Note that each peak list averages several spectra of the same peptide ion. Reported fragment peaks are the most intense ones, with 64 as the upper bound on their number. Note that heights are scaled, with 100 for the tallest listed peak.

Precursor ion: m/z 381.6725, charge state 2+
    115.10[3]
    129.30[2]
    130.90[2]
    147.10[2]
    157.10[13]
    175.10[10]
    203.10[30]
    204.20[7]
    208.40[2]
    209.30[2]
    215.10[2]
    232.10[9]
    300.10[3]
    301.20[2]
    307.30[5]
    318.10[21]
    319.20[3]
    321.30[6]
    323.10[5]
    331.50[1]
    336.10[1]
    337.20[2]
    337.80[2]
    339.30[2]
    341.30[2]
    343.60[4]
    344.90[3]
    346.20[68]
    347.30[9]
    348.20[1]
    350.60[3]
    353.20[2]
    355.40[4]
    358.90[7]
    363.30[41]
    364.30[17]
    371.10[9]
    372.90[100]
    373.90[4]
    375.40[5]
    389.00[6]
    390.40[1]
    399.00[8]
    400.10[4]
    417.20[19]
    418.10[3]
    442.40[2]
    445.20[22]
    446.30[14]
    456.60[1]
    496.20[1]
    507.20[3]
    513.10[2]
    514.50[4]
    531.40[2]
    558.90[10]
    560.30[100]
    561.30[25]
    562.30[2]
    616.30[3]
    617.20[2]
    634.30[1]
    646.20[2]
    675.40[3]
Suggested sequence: SDDVNGR, secure, 99%
Chemical formula: C28H47N11O14
Calculated mass: 761.3304 Da
Backbone bonds with an ion: 5 of 6
Protein match: DNA-directed RNA polymerase subunit beta (rpoB, P0A8V2)
Position in protein: 1295-1301
Species: Escherichia coli
Ions assigned:
    115.10[3] ?
    129.30[2] ?
    130.90[2] ?
    147.10[2] ?
    157.10[13] y1-H2O
    175.10[10] y1 or a2
    203.10[30] b2
    204.20[7] ?
    208.40[2] ?
    209.30[2] ?
    215.10[2] ?
    232.10[9] y2
    300.10[3] b3-H2O
    301.20[2] ?
    307.30[5] ?
    318.10[21] b3
    319.20[3] ?
    321.30[6] ?
    323.10[5] ?
    331.50[1] ?
    336.10[1] ?
    337.20[2] ?
    337.80[2] ?
    339.30[2] ?
    341.30[2] ?
    343.60[4] ?
    344.90[3] ?
    346.20[68] y3
    347.30[9] ?
    348.20[1] ?
    350.60[3] ?
    353.20[2] ?
    355.40[4] ?
    358.90[7] ?
    363.30[41] ?
    364.30[17] ?
    371.10[9] ?
    372.90[100] prec-H2O^2+
    373.90[4] ?
    375.40[5] ?
    389.00[6] ?
    390.40[1] ?
    399.00[8] ?
    400.10[4] ?
    417.20[19] b4
    418.10[3] b4 13C
    442.40[2] ?
    445.20[22] y4
    446.30[14] ?
    456.60[1] ?
    496.20[1] ?
    507.20[3] ?
    513.10[2] ?
    514.50[4] ?
    531.40[2] ?
    558.90[10] ?
    560.30[100] y5
    561.30[25] y5 13C
    562.30[2] ?
    616.30[3] ?
    617.20[2] ?
    634.30[1] ?
    646.20[2] ?
    675.40[3] y6

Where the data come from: Sample organism: Escherichia coli. Fragmentation was carried out by CID. Fragments were measured at unit resolution, so match them within 0.5 m/z.